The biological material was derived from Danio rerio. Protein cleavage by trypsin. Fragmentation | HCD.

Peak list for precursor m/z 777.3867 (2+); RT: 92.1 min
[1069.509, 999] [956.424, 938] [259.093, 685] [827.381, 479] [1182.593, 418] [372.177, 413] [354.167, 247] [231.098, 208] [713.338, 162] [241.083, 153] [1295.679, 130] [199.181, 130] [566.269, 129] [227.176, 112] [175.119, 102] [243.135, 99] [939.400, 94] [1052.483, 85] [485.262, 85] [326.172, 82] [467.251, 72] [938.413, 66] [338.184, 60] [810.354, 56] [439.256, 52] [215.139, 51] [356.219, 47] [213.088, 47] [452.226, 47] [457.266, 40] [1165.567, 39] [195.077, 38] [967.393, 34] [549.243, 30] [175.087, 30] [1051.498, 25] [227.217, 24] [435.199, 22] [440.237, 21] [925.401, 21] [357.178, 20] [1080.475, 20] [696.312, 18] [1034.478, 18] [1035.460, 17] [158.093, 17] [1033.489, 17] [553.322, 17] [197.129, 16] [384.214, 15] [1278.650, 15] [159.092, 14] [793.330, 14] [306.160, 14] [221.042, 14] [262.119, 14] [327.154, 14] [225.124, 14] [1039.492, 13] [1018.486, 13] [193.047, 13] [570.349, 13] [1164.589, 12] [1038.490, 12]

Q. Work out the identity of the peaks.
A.
mz,ion
175.12,y1 +R
338.18,y2 +Y
452.23,y3 +N
566.27,y4 +N
713.34,y5 +F
827.38,y6 +N
956.42,y7 +E
1069.51,y8 +L
1182.59,y9 +L
1295.68,y10 +L
259.09,b2 +EE
372.18,b3 +L
485.26,b4 +L
158.09,y1-NH3
435.20,y3-NH3
549.24,y4-NH3
696.31,y5-NH3
810.35,y6-NH3
938.41,y7-H2O
939.40,y7-NH3
1051.50,y8-H2O
1052.48,y8-NH3
1164.59,y9-H2O
1165.57,y9-NH3
1278.65,y10-NH3
241.08,b2-H2O
354.17,b3-H2O
467.25,b4-H2O
231.10,a2
457.27,a4
199.18,internal-LL-CO
215.14,internal-EL-CO
225.12,internal-EL-H2O
227.18,internal-LL
243.14,internal-EL
262.12,internal-NF
356.22,internal-ELL
357.18,internal-LEN

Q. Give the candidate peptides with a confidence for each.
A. EELLLENFNNYR
Estimated confidence: 99%

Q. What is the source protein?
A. Myosin-11a isoform X1 (myh11a, A0A8M9QFE6), residues 304 to 315.

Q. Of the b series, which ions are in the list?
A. b2, b3 and b4.